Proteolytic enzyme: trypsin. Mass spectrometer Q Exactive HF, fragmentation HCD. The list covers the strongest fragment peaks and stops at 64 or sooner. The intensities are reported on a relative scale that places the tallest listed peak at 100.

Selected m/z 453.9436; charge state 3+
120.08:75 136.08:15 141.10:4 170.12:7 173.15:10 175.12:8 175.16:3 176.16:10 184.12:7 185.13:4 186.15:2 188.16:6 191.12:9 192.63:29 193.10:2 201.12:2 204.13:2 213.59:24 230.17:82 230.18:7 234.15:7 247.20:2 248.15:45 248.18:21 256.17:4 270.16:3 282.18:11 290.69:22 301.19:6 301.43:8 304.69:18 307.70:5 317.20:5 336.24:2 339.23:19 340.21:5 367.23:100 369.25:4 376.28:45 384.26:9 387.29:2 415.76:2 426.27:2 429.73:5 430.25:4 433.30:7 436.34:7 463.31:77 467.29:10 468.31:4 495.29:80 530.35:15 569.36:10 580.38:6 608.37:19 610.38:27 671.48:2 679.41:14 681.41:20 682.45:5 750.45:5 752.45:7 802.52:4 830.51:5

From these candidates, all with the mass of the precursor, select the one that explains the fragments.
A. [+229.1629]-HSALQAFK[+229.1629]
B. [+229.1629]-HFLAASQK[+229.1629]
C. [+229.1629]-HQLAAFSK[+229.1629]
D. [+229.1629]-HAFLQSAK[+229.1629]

The peptide is [+229.1629]-HQLAAFSK[+229.1629] (C). A count of matched b and y ions gives 3 for A, 3 for B, 14 for C and 3 for D.

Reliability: high, 99%
Assigned peaks:
376.28 → y1
463.31 → y2
610.38 → y3
681.41 → y4
752.45 → y5
367.23 → b1
184.12 → b1^2+
495.29 → b2
248.15 → b2^2+
608.37 → b3
304.69 → b3^2+
679.41 → b4
340.21 → b4^2+
750.45 → b5
339.23 → a1
467.29 → a2
580.38 → a3
185.13 → int. LA
256.17 → int. LAA
120.08 → F immonium
230.17 → tag ion